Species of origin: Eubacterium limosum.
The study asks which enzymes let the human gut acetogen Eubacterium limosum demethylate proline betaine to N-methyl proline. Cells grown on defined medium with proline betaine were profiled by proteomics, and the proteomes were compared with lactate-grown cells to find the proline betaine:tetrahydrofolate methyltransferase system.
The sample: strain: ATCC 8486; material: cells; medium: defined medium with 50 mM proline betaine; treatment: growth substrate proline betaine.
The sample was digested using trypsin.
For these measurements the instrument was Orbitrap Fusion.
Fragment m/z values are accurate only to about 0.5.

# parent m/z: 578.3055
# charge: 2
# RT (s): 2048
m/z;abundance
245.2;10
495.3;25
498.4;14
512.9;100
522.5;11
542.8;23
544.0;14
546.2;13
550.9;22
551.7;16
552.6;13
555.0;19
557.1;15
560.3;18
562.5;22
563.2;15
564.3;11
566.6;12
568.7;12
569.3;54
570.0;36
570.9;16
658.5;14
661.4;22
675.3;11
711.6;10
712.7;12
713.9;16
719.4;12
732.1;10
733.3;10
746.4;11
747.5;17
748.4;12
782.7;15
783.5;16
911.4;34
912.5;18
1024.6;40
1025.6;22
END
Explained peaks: y2+ +LL 245.2; y4+ +SY 495.3; y5+ +Y 658.5; b5+ 498.4; b6+ +Y 661.4; b8+ +SY 911.4; b9+ +L 1024.6; precursor-H2O++ 569.3; b8+ iso1 912.5; b9+ iso1 1025.6
Rank 1: AVVNNYSYLL
Match confidence: 99%
Mods: none
Molecular formula: C54H82N12O16
Backbone bonds with an ion: 4 of 9
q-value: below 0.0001
Measured neutral mass: 1154.596 Da
Residues whose order the peaks leave open: A1-N5, S7-Y8